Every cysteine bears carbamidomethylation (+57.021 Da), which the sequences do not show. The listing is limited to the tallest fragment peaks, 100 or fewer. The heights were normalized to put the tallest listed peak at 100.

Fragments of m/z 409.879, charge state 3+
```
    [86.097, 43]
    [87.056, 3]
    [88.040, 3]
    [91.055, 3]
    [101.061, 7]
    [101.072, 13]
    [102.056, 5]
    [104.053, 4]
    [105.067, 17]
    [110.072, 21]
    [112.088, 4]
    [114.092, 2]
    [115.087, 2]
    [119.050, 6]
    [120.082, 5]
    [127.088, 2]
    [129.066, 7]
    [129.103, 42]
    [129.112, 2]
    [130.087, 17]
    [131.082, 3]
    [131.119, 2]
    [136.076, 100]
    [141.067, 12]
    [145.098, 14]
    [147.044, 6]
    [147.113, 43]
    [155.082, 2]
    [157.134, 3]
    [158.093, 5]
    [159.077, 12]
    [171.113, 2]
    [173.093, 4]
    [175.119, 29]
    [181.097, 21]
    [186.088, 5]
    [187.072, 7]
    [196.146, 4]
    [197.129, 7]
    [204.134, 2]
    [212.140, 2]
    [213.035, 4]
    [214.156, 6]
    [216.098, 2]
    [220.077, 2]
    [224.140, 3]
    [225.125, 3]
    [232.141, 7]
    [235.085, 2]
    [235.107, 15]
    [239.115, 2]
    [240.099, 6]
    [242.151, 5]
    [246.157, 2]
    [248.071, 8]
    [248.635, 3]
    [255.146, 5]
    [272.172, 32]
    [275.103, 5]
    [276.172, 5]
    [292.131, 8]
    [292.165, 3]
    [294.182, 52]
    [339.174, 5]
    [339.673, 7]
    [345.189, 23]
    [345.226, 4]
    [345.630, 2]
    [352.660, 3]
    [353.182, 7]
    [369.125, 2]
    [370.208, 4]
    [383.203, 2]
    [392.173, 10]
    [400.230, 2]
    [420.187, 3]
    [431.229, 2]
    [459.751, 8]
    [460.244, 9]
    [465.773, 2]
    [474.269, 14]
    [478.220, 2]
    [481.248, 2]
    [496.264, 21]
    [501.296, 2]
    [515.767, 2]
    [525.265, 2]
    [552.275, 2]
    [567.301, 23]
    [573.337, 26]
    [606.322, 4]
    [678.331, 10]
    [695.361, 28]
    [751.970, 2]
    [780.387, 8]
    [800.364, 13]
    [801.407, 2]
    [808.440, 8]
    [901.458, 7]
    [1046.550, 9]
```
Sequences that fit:
  YQQLQASHPR - confident
Modified residues: none; Explained intensity: 47%; Bonds covered: 7 of 9; Residues whose order the peaks leave open: Y1-Q2, S7-H8
Marked peaks:
86.097  imm L/I
101.072  imm Q
110.072  imm H
112.088  imm R-NH3
129.112  imm R
131.082  int(AS-CO)
136.076  imm Y
141.067  int(AS-H2O)
158.093  y1-NH3
159.077  int(AS)
175.119  y1
214.156  int(QL-CO)
242.151  int(QL)
248.635  y4++
255.146  y2-NH3
272.172  y2
275.103  b2-NH3
292.131  b2
339.174  y6-H2O++
339.673  y6-NH3++
370.208  int(QQL)
420.187  b3
459.751  y8-H2O++
460.244  y8-NH3++
496.264  y4
567.301  y5
678.331  y6-NH3
695.361  y6
808.440  y7
1046.550  y9-H2O

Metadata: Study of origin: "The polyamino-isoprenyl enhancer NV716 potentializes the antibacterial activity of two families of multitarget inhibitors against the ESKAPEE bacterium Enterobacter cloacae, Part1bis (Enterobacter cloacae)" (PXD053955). Sample origin: Enterobacter cloacae. The sample: strain: ATCC 23355; material: cell lysate; extract: streptavidin enrichment of click-labelled proteins. Cleavage enzyme: trypsin. Spectra from Q Exactive Plus. Note that fragments of known charge are reported as if singly charged.